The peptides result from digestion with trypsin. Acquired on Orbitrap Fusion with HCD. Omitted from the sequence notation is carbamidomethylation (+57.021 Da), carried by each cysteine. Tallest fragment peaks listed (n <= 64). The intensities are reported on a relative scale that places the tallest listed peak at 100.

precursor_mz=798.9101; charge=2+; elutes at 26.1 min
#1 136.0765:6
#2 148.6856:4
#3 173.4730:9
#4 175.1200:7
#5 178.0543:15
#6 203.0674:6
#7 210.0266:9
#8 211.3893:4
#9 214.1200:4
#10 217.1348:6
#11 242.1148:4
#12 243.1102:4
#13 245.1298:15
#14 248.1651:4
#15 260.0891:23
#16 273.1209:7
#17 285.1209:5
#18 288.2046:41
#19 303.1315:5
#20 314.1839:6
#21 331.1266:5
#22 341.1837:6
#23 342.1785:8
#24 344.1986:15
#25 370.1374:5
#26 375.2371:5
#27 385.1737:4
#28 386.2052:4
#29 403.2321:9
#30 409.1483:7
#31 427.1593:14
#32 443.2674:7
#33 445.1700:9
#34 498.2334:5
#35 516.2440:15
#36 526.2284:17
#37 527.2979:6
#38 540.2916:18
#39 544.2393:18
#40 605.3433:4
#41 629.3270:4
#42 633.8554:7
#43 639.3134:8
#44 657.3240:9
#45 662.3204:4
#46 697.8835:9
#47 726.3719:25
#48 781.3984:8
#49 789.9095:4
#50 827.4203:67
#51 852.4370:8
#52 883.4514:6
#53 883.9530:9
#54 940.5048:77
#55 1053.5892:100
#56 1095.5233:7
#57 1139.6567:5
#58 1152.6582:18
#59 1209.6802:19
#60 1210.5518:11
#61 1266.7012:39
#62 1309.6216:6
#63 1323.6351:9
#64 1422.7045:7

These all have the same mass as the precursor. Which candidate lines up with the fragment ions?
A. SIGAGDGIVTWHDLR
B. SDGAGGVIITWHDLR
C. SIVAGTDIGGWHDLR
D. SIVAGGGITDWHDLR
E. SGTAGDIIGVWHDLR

It's B: SDGAGGVIITWHDLR. Matches (b and y ions) = 9 for A, 23 for B, 7 for C, 7 for D and 7 for E.

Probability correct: 0.99
Ions assigned: 1053.5892 -> y_8, 940.5048 -> y_7, 827.4203 -> y_6, 288.2046 -> y_2, 1266.7012 -> y_11, 726.3719 -> y_5, 260.0891 -> b_3, 1209.6802 -> y_10, 1152.6582 -> y_9, 544.2393 -> b_7, 540.2916 -> y_4, 526.2284 -> b_7-H2O, 516.2440 -> a_7, 427.1593 -> b_6-H2O, 697.8835 -> y_13++, 657.3240 -> b_8, 445.1700 -> b_6, 403.2321 -> y_3, 639.3134 -> b_8-H2O, 175.1200 -> y_1, 633.8554 -> y_11++, 1422.7045 -> b_14, 1309.6216 -> b_13, 527.2979 -> y_8++, 203.0674 -> b_2, 370.1374 -> b_5-H2O, 303.1315 -> a_4, 331.1266 -> b_4, 386.2052 -> y_3-NH3, 214.1200 -> GGV internal, 789.9095 -> p-H2O++, 629.3270 -> a_8, 605.3433 -> y_10++, 243.1102 -> GAGG internal